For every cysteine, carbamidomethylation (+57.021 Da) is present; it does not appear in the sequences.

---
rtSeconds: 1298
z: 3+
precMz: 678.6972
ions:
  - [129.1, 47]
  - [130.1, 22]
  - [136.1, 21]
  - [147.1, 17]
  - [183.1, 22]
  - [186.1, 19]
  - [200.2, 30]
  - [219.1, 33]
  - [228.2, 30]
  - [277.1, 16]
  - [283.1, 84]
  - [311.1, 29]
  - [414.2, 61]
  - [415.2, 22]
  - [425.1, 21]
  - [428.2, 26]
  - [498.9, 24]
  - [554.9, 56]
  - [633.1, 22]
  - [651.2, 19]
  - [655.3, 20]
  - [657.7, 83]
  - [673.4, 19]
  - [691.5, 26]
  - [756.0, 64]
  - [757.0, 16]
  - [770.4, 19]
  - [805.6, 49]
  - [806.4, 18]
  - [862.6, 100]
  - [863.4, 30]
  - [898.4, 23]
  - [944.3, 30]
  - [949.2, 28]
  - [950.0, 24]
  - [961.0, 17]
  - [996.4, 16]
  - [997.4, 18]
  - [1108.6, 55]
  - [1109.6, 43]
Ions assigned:
- 147.1: y1
- 414.2: y4
- 655.3: y6
- 770.4: y7
- 898.4: y8
- 1108.6: y10
- 554.9: y10(2+)
- 691.5: y12(2+)
- 756.0: y13(2+)
- 805.6: y14(2+)
- 862.6: y15(2+)
- 311.1: b2
- 425.1: b3
- 633.1: b10(2+)
- 129.1: y1-18
- 283.1: a2
- 944.3: y16(2+) or b16(2+)
- 136.1: Y immonium
- 415.2: y4 isotope
- 1109.6: y10 isotope
Putative IDs:
- M[Oxidation]YNVECIPIKDIKPGLK [99%]
Mods: oxidation on M1; Precursor error: +0.4 ppm; Matched intensity: 61%; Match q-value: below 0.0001; Taxon: Drosophila melanogaster; Neutral mass: 2033.070 Da; Residues whose order the peaks leave open: M1-Y2, C6-I7, P8-I9, I12-K13, P14-L16

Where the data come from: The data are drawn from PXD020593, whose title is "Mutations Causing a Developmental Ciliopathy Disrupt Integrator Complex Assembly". Species listed for the study: Drosophila melanogaster and Homo sapiens. Experimental condition: strain: S2. The proteins had been digested by trypsin. Analysis was carried out on Orbitrap Fusion. Fragment tolerance: 0.5 m/z.